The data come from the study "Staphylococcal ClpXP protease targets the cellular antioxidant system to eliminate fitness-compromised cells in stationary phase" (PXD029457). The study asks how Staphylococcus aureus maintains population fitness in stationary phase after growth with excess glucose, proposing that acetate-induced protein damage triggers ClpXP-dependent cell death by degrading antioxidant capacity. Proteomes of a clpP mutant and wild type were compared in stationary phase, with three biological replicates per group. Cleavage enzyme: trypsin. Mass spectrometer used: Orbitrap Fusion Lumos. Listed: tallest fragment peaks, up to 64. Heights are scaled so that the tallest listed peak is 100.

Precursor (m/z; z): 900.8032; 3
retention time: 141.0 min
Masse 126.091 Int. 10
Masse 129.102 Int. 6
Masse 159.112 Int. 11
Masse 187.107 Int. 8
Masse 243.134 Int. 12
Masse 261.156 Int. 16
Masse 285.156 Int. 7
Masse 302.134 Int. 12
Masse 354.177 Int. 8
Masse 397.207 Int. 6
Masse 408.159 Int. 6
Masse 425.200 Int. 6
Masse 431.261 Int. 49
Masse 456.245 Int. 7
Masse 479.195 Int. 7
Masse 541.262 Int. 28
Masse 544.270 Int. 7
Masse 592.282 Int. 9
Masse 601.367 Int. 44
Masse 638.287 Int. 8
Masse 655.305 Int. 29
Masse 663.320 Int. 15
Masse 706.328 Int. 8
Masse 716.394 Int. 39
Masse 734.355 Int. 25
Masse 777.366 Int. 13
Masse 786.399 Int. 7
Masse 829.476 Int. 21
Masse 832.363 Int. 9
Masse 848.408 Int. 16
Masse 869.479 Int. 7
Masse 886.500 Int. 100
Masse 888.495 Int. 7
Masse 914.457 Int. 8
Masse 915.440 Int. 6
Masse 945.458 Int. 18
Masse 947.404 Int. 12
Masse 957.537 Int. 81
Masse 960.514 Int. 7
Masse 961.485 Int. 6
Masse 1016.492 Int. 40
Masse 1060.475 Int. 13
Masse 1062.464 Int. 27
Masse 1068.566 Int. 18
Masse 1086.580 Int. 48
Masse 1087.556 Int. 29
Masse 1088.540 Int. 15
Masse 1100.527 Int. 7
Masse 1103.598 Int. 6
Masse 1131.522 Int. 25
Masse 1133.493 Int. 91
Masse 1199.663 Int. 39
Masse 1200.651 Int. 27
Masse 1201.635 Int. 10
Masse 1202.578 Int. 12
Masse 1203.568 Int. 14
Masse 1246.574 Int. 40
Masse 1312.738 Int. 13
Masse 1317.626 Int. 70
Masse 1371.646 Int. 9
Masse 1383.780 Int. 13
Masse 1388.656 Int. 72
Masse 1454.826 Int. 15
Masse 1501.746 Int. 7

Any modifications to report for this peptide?
Yes. Mods: oxidation on M10 and acetylation on K24.

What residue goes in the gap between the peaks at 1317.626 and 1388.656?
Between the peaks lies a gap of 71.030, matching alanine (A), for which the residue mass is 71.037.

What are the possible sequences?
1) SVDPAANPYM[Oxidation]ALAAILEAGLDGIK[Acetyl]NK, highly likely

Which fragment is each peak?
immonium K(ac)-NH3 = 126.091, y(1)-H2O = 129.102, a(2) = 159.112, b(2) = 187.107, internal LE = 243.134, y(2) = 261.156, internal K[Acetyl]N = 285.156, b(3) = 302.134, internal PAAN = 354.177, internal PYM[Oxidation] = 408.159, y(3) = 431.261, internal DGIK[Acetyl] = 456.245, internal PYM[Oxidation]A = 479.195, b(6) = 541.262, internal PYM[Oxidation]AL = 592.282, y(5) = 601.367, b(7) = 655.305, internal PYM[Oxidation]ALA = 663.320, y(6) = 716.394, b(8)-H2O = 734.355, y(7) = 829.476, y(8)-NH3 = 869.479, y(8) = 886.500, y(9) = 957.537, b(10) = 1062.464, y(10)-H2O = 1068.566, y(10) = 1086.580, b(11) = 1133.493, y(11) = 1199.663, b(12) = 1246.574, y(12) = 1312.738, b(13) = 1317.626, y(13) = 1383.780, b(14) = 1388.656, y(14) = 1454.826, b(15) = 1501.746

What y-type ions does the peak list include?
y2, y3, y5, y6, y7, y8, y9, y10, y11, y12, y13 and y14.

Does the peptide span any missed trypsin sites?
Missed sites: 0.